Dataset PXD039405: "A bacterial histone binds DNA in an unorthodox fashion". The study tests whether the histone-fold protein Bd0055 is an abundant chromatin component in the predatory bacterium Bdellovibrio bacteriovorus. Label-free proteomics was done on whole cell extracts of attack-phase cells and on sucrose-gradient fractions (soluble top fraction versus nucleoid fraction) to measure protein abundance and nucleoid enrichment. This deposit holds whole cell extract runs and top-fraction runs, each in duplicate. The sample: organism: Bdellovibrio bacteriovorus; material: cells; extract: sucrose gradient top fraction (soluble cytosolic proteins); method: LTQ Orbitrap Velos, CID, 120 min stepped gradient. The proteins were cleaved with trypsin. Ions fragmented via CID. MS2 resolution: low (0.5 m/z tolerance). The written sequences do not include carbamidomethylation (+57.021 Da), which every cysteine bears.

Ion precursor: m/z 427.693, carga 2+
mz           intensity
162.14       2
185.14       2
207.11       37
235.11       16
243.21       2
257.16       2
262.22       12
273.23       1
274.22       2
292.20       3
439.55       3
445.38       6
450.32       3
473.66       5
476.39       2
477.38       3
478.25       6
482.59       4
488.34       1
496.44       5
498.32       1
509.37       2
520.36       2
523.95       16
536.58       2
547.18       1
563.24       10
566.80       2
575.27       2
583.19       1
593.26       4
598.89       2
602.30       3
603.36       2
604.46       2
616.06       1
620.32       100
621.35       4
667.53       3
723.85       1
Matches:
- SFGWDSR, 95%
Calculated monoisotopic mass: 853.3719 Da
Matched intensity: 71%
Cleavages seen: 4 of 6
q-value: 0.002
Stretches of unproven order: S1-F2, S6-R7
Annotation:
207.11  a2
235.11  b2
262.22  y2
292.20  b3
450.32  a4
478.25  b4
563.24  y4
593.26  b5
602.30  y5-H2O
620.32  y5
621.35  y5 iso1